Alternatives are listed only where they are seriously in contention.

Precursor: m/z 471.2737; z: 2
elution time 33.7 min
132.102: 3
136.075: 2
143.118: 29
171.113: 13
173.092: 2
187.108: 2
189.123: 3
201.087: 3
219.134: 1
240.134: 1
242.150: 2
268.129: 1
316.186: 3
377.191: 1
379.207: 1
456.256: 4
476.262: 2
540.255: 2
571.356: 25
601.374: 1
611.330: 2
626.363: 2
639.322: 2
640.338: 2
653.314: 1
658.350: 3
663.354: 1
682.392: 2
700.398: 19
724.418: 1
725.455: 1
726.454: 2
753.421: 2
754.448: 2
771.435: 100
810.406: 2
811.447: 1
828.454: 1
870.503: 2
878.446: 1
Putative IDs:
1. AVAEVRPSL | 98%
Mods: none; Calculated monoisotopic mass: 940.5342 Da; Mass error: -1.4 ppm; Matched intensity: 84%; Bond coverage: 7 of 8; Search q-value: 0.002; Organism: Homo sapiens; Precursor neutral mass: 940.533 Da
What each peak is:
771.435: y7+
143.118: a2+
571.356: y5+
700.398: y6+
171.113: b2+
456.256: internal-AEVR
316.186: y3+
132.102: y1+
201.087: internal-AE
242.150: b3+
173.092: internal-AE-CO
682.392: y6-H2O+
626.363: b6+
870.503: y8+
753.421: y7-H2O+
219.134: y2+

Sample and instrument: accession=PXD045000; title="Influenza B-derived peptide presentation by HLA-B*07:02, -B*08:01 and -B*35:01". Taxonomy: Homo sapiens. Sample conditions: strain: C1R.B*07:02; material: B-lymphoblastoid cells; genotype: transfected with HLA-B*07:02; treatment: uninfected; extract: HLA class I peptides immunopurified with W6/32 antibody; fraction: pool 3. Data were acquired on peptides that had not been treated with a protease. Instrument | Q Exactive.